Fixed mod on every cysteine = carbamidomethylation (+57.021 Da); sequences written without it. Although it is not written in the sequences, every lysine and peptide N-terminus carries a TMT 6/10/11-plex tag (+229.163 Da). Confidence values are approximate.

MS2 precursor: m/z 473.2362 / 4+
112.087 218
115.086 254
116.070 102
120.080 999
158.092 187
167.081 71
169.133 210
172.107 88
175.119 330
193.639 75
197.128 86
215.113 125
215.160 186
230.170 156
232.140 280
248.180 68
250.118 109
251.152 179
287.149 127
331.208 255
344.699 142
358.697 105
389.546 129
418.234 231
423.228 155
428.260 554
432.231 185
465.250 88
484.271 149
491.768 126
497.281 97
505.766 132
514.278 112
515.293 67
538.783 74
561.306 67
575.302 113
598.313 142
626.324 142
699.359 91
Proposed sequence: RDNTFFRES(ph)PVGR
Assignment confidence: confident, 99%
Modified residues: phosphorylation on S9; Calculated mass: 1888.9148 Da; Mass error: +0.5 ppm; Intensity explained: 75%; Cleavages seen: 10 of 12; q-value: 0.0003; Precursor neutral mass: 1888.916 Da; Residues whose order the peaks leave open: N3-T4, E8-S9
Marked peaks: y1 (175.119) | y2 (232.140) | y3 (331.208) | y4 (428.260) | b1++ (193.639) | b2++ (251.152) | b4++ (358.697) | b5++ (432.231) | b6++ (505.766) | b7+++ (389.546) | y1-NH3 (158.092) | y2-NH3 (215.113) | y5-H3PO4 (497.281) | y6-H3PO4 (626.324) | y8-H3PO4++ (465.250) | y9-H3PO4++ (538.783) | b2-NH3 (484.271) | b3-NH3 (598.313) | b4-NH3 (699.359) | b5-H2O++ (423.228) | b7-NH3++ (575.302) | internal PV-CO (169.133) | internal PV (197.128) | imm R-NH3 (112.087) | imm F (120.080) | intact tag (230.170)

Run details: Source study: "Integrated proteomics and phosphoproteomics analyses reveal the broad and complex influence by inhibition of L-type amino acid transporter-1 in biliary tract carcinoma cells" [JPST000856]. The sample originates from Homo sapiens. Sample details: strain: KKU-100; material: biliary tract cancer cells; extract: IMAC phosphopeptide enrichment. The protease used was trypsin. For these measurements the instrument was Q Exactive.